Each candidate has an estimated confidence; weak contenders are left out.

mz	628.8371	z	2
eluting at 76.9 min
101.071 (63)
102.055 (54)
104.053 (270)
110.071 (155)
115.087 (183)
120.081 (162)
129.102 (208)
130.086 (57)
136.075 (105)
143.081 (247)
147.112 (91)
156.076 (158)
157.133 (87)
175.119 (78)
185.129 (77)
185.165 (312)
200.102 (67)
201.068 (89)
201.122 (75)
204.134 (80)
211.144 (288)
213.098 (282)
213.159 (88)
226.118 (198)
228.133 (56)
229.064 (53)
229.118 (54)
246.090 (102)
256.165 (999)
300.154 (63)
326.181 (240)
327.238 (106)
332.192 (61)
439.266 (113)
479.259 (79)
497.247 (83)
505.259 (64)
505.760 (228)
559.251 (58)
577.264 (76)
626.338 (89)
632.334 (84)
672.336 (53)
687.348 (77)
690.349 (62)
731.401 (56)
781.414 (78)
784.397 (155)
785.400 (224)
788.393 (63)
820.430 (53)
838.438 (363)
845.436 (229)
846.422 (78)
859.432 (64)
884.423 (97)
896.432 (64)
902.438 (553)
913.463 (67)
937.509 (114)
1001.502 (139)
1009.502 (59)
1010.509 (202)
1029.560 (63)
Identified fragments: 156.076 y1; 213.098 y2; 326.181 y3; 439.266 y4; 687.348 y6; 788.393 y7; 902.438 y9; 1001.502 y10; 143.081 b2; 256.165 b3; 781.414 y8-64; 838.438 y9-64; 884.423 y9-18; 937.509 y10-64; 115.087 a2; 157.133 int(AL-28); 185.129 int(AL); 185.165 int(LV-28); 213.159 int(LV); 104.053 M immonium; 110.071 H immonium
Call: AALVGGTTM[+15.9949]IIGH (confidence 99%)
Modifications: oxidation on M9 | Formula: C54H93N15O17S | Calculated mass: 1255.6595 Da | Precursor mass error: +0.2 ppm | Cleavages seen: 9 of 12 | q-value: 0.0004 | From protein: Dihydropyrimidinase-related protein 5 (Dpysl5, Q9EQF6) | Protein's organism: Mus musculus | Precursor neutral mass: 1255.660 Da

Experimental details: Species sampled: Mus musculus. The sample: material: whole brain; genotype: microglia-specific Grb2 knockout (Cx3cr1-Cre Grb2 fl/fl); health: hydrocephalus. Protein digestion was performed with trypsin. These are HCD spectra acquired on Q Exactive Plus.